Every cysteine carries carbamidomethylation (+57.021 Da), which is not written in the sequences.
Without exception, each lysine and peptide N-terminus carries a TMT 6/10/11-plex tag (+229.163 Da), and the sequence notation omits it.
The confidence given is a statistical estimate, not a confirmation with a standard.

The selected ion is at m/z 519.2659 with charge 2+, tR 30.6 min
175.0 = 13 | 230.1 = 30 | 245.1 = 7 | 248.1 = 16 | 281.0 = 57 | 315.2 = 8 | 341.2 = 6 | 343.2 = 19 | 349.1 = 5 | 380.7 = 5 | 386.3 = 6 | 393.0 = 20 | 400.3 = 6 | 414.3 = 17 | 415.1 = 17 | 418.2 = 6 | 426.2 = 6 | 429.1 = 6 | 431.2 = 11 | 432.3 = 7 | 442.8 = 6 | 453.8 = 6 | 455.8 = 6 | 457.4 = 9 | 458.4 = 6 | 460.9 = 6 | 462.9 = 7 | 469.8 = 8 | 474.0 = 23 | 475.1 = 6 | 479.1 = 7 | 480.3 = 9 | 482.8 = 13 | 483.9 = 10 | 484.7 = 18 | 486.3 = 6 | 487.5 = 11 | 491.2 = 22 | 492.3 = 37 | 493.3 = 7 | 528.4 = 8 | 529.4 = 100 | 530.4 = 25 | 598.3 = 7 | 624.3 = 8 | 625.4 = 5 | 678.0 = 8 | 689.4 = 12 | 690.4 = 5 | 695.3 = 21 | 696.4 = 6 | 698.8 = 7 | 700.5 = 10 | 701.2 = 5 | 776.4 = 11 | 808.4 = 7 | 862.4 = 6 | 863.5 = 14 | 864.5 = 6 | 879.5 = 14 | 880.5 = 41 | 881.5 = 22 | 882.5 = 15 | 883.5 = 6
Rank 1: LADCSSR (confidence 98%)
PTMs: only the fixed ones; Elemental formula: C38[13C]4H73N12[15N]O15S; Error: -0.2 ppm; Explained intensity: 35%; Neutral mass: 1036.517 Da; Residues the ladder does not order: none
Peak identities:
ion	m/z
y1	175.0
y3	349.1
y5	624.3
y6	695.3
b1	343.2
b2	414.3
b3	529.4
b4	689.4
b5	776.4
b6	863.5
y2-NH3	245.1
y4-H2O	491.2
a1	315.2
a2	386.3
b3+i	530.4
b4+i	690.4
y6+i	696.4
b6+i	864.5

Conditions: The sample was obtained from Pelagomonas calceolata. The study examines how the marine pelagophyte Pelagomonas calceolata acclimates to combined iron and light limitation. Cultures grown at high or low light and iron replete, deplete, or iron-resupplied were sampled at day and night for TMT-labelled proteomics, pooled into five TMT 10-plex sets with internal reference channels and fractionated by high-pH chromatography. Sample conditions: strain: CCMP1756; material: cells; medium: Aquil synthetic seawater; mixed conditions: iron replete, deplete and resupply at high and low light, day and night, plus pooled reference; fraction: 4. Protein cleavage by trypsin. Recorded with CID fragmentation (instrument: LTQ Orbitrap Velos). MS2 resolution: low (0.5 m/z tolerance).